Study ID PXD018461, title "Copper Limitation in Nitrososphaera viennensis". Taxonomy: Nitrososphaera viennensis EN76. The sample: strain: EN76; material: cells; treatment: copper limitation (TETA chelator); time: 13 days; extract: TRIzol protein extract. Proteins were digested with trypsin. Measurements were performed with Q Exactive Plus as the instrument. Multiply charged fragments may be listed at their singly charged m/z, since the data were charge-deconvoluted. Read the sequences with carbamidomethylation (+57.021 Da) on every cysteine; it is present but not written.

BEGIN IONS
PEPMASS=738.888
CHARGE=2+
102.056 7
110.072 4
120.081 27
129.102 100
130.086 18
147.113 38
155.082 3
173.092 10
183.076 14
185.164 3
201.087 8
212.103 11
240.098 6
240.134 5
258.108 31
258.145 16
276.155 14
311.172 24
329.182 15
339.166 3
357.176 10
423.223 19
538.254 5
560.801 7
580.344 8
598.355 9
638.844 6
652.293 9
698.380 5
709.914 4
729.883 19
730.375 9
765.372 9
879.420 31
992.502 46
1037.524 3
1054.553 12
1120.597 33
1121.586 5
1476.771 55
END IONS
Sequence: EAGVKLNLNDFEK
Match probability: 0.99
Modifications: none; Theoretical neutral mass: 1475.7620 Da; Explained intensity: 90%; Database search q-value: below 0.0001; Observed mass: 1475.761 Da; Order not shown by the fragments: E1-A2
Explained peaks:
129.102  y1-H2O+
1476.771  precursor+
992.502  y8+
147.113  y1+
1120.597  y9+
258.108  b3+
879.420  y7+
120.081  imm F
423.223  y3+
729.883  precursor-H2O++
130.086  y1-NH3+
258.145  y2-H2O+
329.182  a4+
183.076  b2-H2O+
276.155  y2+
1054.553  b10+
173.092  a2+
357.176  b4+
598.355  b6+
730.375  precursor-NH3++
765.372  y6+
652.293  y5+
580.344  b6-H2O+
201.087  b2+
102.056  a1+
560.801  y9++
240.098  b3-H2O+
638.844  y11++
538.254  y4+
339.166  b4-H2O+
1037.524  b10-NH3+